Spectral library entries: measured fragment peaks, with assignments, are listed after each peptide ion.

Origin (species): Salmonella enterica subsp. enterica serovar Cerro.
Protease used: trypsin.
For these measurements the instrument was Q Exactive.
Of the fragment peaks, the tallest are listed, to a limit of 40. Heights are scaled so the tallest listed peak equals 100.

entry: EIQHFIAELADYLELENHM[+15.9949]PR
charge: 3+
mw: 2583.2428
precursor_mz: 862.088
mz: [197.1286, 215.1390, 243.1339, 272.1714, 285.1342, 300.1542, 314.1703, 355.2087, 419.2067, 480.2535, 490.2399, 492.2666, 508.2525, 556.2656, 606.3074, 627.3221, 637.3047, 655.3185, 670.3060, 735.3537, 750.3926, 768.4006, 799.3511, 839.4418, 848.4390, 849.4321, 912.4329, 950.4667, 968.4810, 977.4811, 1039.0111, 1039.5328, 1041.4814, 1081.5674, 1090.5636, 1154.5631, 1249.6180, 1267.6344, 1368.6620, 1432.6508]
intensity: [27, 61, 34, 78, 29, 33, 31, 29, 43, 27, 33, 28, 49, 25, 50, 34, 25, 73, 57, 68, 29, 47, 74, 48, 74, 32, 64, 47, 92, 100, 26, 25, 89, 35, 39, 35, 40, 80, 30, 32]
ion: [null, "a2", "b2", "y2", "internal HF", "internal LAD", "internal IAE", "y3-CH4SO", "y3", "a4", "b4-H2O", "y4-CH4SO", "b4", "y4", "y5-CH4SO", "a5", "b5-H2O", "b5", "y5", "y6-CH4SO", "b6-H2O", "b6", "y6", "b7", "y7-CH4SO", null, "y7", "b8-H2O", "b8", "y8-CH4SO", "y17²⁺", null, "y8", "b9", "y9-CH4SO", "y9", "b11-H2O", "b11", "y11-CH4SO", "y11"]
How sure: 99%

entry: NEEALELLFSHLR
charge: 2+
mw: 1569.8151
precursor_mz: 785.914
mz: [110.0719, 120.0810, 129.1028, 133.0610, 175.1190, 199.0713, 201.0865, 216.0979, 226.0825, 227.0659, 233.1645, 243.1339, 244.0926, 244.1661, 288.2021, 330.1305, 356.1084, 357.1764, 373.1345, 425.2599, 427.1474, 444.1713, 512.2966, 557.2557, 565.3085, 659.3641, 686.3023, 772.4443, 779.4053, 834.3347, 885.5287, 926.4739, 933.4107, 1014.5731, 1047.4929, 1099.5652, 1100.5571, 1127.6575, 1198.6945, 1327.7411]
intensity: [7, 16, 7, 10, 16, 9, 7, 24, 15, 10, 6, 8, 100, 8, 10, 7, 6, 21, 39, 9, 11, 31, 23, 10, 7, 42, 9, 42, 8, 16, 45, 11, 8, 56, 6, 7, 13, 41, 34, 29]
ion: ["immonium H", "immonium F", null, null, "y1", null, "internal EA", "a2", "b2-H2O", "b2-NH3", null, "internal LE", "b2", null, "y2", "internal EEA", "b3-NH3", null, "b3", "y3", "b4-NH3", "b4", "y4", "b5", null, "y5", "b6", "y6", null, null, "y7", null, null, "y8", null, null, null, "y9", "y10", "y11"]
How sure: 99%

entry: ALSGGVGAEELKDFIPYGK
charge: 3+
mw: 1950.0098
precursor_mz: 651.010
mz: [136.0757, 147.1129, 157.1336, 159.0919, 171.1128, 185.1286, 188.0709, 201.1233, 202.0822, 204.1340, 205.0971, 233.1286, 242.1485, 273.1549, 284.1974, 306.1449, 318.1459, 367.1985, 446.2428, 464.2502, 504.2797, 601.3322, 733.8770, 734.3875, 735.4044, 736.4156, 801.4355, 839.4325, 840.4364, 875.4475, 883.9508, 914.5292, 967.5282, 1003.5142, 1004.5102, 1061.6027, 1190.5717, 1216.6173, 1303.6523, 1467.7445]
intensity: [4, 8, 89, 9, 4, 34, 27, 7, 14, 33, 16, 10, 11, 11, 12, 10, 9, 14, 4, 100, 8, 6, 15, 19, 4, 8, 8, 9, 9, 4, 17, 8, 7, 7, 7, 12, 4, 4, 13, 6]
ion: ["immonium Y", "y1", "a2", null, null, "b2", null, "internal LS", "internal SGG", "y2", null, null, null, null, null, null, "internal PYG", "y3", "y4-H2O", "y4", "internal LKDF", null, "y13²⁺", null, null, null, null, "y7", "y16²⁺", "y17-NH3²⁺", "y17²⁺", null, "y8", null, null, null, null, null, null, null]
How sure: 99%

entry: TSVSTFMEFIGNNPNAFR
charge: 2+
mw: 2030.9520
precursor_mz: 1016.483
mz: [175.1191, 187.1074, 189.0870, 249.1229, 261.0908, 270.1441, 279.1165, 300.1335, 318.1458, 322.1877, 336.1540, 339.1653, 357.1769, 390.2025, 393.2230, 408.1581, 417.2122, 440.2137, 486.2320, 504.2442, 569.2684, 587.2878, 604.3206, 701.3397, 718.3612, 832.4088, 833.4014, 872.4001, 889.4278, 1002.5135, 1149.5791, 1260.6096, 1278.6235, 1392.6328, 1409.6614, 1556.7286, 1657.7850, 1658.7511, 1744.7825, 1745.8158]
intensity: [11, 5, 8, 3, 6, 15, 3, 2, 11, 11, 6, 8, 7, 3, 3, 6, 5, 8, 6, 3, 5, 16, 39, 6, 17, 17, 6, 8, 100, 40, 49, 5, 48, 3, 56, 32, 13, 9, 14, 11]
ion: ["y1", "internal SV", "b2", "internal TF", "internal ME", "b3-H2O", "internal FM", null, "internal STF-H2O", "y2", "internal STF", null, "b4-H2O", "internal EFI", "y3", "internal FME", null, null, null, null, null, "y5-NH3", "y5", "y6-NH3", "y6", "y7", null, "y8-NH3", "y8", "y9", "y10", "y11-H2O", "y11", "y12-NH3", "y12", "y13", "y14", null, null, null]
How sure: 99%

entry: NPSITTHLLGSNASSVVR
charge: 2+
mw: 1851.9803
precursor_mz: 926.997
mz: [175.1190, 212.1028, 264.0972, 281.1242, 299.1344, 376.1967, 394.2071, 412.2202, 501.2773, 578.2922, 596.3045, 620.3448, 635.3245, 721.3897, 723.3744, 732.3949, 733.3610, 749.3939, 750.4024, 751.3754, 791.4099, 819.4258, 821.4467, 864.4572, 869.9711, 876.4520, 909.4799, 917.9957, 918.4863, 977.5521, 989.5345, 1102.6215, 1239.6782, 1260.6638, 1261.6666, 1340.7332, 1441.7743, 1517.7977, 1554.8444, 1641.8839]
intensity: [22, 35, 14, 48, 16, 21, 26, 11, 17, 11, 12, 17, 14, 13, 12, 12, 19, 12, 15, 23, 21, 20, 24, 28, 23, 100, 11, 26, 62, 18, 100, 75, 74, 12, 14, 42, 87, 16, 16, 11]
ion: ["y1", "b2", null, "b3-H2O", "b3", null, "b4-H2O", "b4", null, null, "b6-H2O", "y12²⁺", null, "y14²⁺", "a7", "y7", "b7-H2O", null, null, "b7", null, "y8", "y16²⁺", "b8", "y17²⁺", "y9", null, "parent-H2O²⁺", "parent-NH3²⁺", "b9", "y10", "y11", "y12", null, null, "y13", "y14", null, "y15", "y16"]
How sure: 99%